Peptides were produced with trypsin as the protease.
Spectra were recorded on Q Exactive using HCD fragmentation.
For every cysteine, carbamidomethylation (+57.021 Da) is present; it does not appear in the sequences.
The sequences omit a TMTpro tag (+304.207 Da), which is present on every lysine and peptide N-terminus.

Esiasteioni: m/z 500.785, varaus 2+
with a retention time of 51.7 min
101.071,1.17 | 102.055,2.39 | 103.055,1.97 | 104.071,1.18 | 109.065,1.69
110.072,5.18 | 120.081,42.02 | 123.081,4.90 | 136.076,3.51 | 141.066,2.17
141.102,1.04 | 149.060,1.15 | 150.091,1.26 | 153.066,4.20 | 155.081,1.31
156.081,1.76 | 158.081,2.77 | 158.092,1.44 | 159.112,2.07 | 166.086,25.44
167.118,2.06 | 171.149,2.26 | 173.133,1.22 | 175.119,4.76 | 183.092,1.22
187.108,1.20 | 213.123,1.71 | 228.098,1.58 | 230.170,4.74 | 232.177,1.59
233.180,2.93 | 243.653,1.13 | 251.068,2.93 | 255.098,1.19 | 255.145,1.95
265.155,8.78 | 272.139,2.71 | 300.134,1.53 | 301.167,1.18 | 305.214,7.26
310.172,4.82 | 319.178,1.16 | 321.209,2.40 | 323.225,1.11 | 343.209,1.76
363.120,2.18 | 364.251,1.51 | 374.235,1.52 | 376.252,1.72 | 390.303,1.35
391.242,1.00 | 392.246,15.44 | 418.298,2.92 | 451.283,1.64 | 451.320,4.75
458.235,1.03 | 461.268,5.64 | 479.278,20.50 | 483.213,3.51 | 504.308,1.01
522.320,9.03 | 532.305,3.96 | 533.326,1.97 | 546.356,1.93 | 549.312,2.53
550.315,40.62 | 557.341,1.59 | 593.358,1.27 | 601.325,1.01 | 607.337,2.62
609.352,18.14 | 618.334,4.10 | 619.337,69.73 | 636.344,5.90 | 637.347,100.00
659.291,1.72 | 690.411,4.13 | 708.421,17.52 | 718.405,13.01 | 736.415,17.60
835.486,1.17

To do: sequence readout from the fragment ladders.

Neutral mass 999.555 Da (precursor m/z 500.785, 2+).

Starting from a proton (1.007), the b series reads from the N-terminus:
b1 392.246: +391.239 = S with the terminal +304.21
b2 479.278: +87.032 = S
b3 550.315: +71.037 = A
b4 637.347: +87.032 = S
b5 736.415: +99.068 = V
b6 835.486: +99.071 = V
Final b -> MH+ less water: 147.07 = F

It matches SSASVVF, which is 999.556 Da by calculation.

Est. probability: 99%
Ions assigned:
y1	166.086
y2	265.155
b1	392.246
b2	479.278
b3	550.315
b4	637.347
b5	736.415
b6	835.486
b2-H2O	461.268
b3-H2O	532.305
b4-H2O	619.337
b5-H2O	718.405
a1	364.251
a2	451.283
a3	522.320
a4	609.352
a5	708.421
internal-SV-CO	159.112
internal-SV	187.108
imm F	120.081
tag ion	305.214